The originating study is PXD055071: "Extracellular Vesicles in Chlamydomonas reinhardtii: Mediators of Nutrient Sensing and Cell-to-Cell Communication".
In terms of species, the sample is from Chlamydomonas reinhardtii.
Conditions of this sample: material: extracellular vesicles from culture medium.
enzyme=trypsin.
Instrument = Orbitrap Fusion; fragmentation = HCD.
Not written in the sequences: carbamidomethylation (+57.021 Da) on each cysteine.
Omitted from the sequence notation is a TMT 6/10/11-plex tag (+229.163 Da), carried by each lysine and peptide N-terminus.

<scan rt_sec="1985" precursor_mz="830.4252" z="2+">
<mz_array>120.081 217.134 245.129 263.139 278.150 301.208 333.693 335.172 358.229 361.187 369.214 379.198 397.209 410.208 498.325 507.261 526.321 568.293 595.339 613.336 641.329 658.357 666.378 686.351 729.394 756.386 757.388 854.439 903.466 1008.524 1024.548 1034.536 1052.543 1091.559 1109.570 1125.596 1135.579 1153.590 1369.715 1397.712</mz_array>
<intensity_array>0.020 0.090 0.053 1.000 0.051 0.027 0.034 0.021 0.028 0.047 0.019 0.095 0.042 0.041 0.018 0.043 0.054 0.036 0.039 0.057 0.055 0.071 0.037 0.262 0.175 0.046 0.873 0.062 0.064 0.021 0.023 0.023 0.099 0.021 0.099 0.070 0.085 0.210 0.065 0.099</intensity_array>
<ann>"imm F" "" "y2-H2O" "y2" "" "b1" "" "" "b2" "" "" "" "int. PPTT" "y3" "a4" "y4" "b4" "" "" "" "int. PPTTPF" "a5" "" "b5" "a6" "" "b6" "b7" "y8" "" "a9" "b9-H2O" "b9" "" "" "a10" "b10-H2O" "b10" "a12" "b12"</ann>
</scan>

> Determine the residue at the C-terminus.
F = phenylalanine.

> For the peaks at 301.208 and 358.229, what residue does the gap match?
Gap 57.021: glycine (G), residue mass 57.021.

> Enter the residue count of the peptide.
It has 14 residues.

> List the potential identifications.
AGPACAPPTTPFPF
P(correct): 0.99